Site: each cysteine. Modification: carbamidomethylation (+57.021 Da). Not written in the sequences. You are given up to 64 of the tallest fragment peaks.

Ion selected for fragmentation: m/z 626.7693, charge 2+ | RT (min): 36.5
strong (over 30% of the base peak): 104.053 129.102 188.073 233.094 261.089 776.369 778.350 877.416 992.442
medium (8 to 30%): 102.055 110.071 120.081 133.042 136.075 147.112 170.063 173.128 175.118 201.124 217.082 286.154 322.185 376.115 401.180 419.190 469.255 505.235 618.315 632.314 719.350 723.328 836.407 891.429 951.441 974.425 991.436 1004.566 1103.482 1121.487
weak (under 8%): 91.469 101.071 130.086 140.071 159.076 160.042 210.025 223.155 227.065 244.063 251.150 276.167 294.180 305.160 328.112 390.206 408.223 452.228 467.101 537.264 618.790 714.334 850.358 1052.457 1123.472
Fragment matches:
* 175.12 = y1
* 322.19 = y2
* 469.26 = y3
* 632.31 = y4
* 719.35 = y5
* 776.37 = y6
* 877.42 = y7
* 992.44 = y8
* 1121.49 = y9
* 261.09 = b2
* 376.12 = b3
* 305.16 = y2-NH3
* 452.23 = y3-NH3
* 974.43 = y8-H2O
* 1103.48 = y9-H2O
* 233.09 = a2
* 159.08 = int TG
* 217.08 = int DT
* 102.06 = imm(E)
* 104.05 = imm(M)
* 120.08 = imm(F)
* 136.08 = imm(Y)
Top candidate: MEDTGSYFFR - high
Formula: C56H77N13O18S | Theoretical neutral mass: 1251.5230 Da | Precursor error: +0.8 ppm | Matched intensity: 57% | Bond coverage: 9 of 9 | Precursor neutral mass: 1251.524 Da | Residues whose order the peaks leave open: none

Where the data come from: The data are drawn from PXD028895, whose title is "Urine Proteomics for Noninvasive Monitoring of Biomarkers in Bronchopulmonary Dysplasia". The biological material was derived from Homo sapiens. Sample details: material: urine; time: within 72 hours of birth; extract: MStern Blotting tryptic digest. Peptides were produced with trypsin as the protease. Run on Q Exactive, fragmented with HCD.